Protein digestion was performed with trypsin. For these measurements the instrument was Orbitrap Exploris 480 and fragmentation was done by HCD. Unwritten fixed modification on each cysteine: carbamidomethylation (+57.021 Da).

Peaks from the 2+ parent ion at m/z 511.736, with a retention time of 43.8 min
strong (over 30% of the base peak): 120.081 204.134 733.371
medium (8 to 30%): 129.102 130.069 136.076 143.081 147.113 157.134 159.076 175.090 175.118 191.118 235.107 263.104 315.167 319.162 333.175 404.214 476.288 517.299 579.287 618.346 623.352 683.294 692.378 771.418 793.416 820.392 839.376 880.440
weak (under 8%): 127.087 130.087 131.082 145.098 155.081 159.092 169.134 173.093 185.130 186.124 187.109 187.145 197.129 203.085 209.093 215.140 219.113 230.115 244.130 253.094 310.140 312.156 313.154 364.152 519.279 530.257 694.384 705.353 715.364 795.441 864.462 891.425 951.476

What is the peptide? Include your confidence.
MADWTVDGK
Est. probability: 99%

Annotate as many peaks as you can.
129.102  y1-H2O
130.087  y1-NH3
147.113  y1
159.092  immonium W
175.090  a2
186.124  y2-H2O
187.109  y2-NH3
203.085  b2
204.134  y2
319.162  y3
519.279  y5
705.353  y6
820.392  y7
891.425  y8
Another precursor seems to contribute: AAFDTLAEGK (2+, m/z 511.76): b2 143.081, y3 333.175, y4 404.214, y5 517.299, y6 618.346, y7 733.371, y8 880.440, y9 951.476